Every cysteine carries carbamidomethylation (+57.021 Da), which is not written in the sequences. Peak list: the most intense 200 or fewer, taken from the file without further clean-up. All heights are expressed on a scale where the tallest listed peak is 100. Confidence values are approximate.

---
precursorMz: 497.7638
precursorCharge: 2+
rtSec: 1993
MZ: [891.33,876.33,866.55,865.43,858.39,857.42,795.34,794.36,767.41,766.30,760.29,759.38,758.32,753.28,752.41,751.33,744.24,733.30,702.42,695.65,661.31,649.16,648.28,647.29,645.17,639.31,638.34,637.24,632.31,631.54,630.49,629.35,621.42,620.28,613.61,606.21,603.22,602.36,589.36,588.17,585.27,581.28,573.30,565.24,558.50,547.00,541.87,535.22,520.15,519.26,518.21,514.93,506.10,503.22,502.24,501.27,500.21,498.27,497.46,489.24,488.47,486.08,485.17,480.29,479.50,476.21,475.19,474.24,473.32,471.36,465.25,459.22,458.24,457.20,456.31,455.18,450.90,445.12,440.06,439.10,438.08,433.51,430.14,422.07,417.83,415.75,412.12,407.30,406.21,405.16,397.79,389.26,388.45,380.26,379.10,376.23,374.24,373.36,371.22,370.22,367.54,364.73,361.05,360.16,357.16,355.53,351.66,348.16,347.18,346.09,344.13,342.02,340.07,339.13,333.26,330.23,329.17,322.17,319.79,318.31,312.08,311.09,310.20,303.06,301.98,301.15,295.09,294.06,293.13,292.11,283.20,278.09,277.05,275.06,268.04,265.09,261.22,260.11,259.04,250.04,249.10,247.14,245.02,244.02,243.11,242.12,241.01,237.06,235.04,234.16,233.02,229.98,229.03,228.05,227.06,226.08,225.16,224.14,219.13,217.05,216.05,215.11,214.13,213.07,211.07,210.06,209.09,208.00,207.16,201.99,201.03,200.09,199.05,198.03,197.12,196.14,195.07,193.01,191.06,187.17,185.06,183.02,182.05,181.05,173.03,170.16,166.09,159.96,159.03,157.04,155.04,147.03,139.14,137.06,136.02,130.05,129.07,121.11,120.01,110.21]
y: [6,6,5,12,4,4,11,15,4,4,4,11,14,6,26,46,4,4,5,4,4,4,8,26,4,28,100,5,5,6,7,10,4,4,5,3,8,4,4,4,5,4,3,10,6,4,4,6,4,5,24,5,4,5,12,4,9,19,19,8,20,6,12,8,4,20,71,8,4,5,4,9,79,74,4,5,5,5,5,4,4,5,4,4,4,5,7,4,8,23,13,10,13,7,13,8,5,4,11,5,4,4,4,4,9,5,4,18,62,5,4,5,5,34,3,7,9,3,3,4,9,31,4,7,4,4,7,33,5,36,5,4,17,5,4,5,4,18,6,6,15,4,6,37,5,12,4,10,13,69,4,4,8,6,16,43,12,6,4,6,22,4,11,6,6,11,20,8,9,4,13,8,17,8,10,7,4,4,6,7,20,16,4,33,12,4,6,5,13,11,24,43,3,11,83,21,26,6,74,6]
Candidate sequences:
1) ENLYQLSK (0.99)
PTMs: none
Molecular formula: C44H71N11O15
Backbone bonds with an ion: 7 of 7
Protein: Ribosome assembly factor MRT4 (MRT4, P33201)
Residues: 87-94
Fragment annotation: y1-H2O = 129.07; imm(Y) = 136.02; y1 = 147.03; a2 or y2-H2O = 216.05; b2-H2O = 226.08; y2 = 234.16; b2 = 244.02; a3 or y3-H2O = 329.17; b3-H2O = 339.13; y3 = 347.18; b3 = 357.16; y4 = 475.19; y4 13C = 476.21; b4-H2O = 502.24; y5 = 638.34; y5 13C = 639.31; y6 = 751.33; y6 13C = 752.41; y7 = 865.43; y7 13C = 866.55

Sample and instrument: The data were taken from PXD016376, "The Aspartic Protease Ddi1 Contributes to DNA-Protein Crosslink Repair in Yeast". organism=Saccharomyces cerevisiae. The study asks whether the conserved aspartic protease Ddi1 helps repair DNA-protein crosslinks in budding yeast. Chromatin from yeast lacking WSS1 and DDI1, complemented with either wild-type DDI1 or the protease-dead ddi1-D220A and treated with hydroxyurea, was compared by SILAC proteomics. Sample conditions: material: chromatin fraction. The peptides come from proteins digested with trypsin. Mass spectrometer Orbitrap Fusion, fragmentation HCD. The fragment scans are low resolution (about ±0.5 m/z).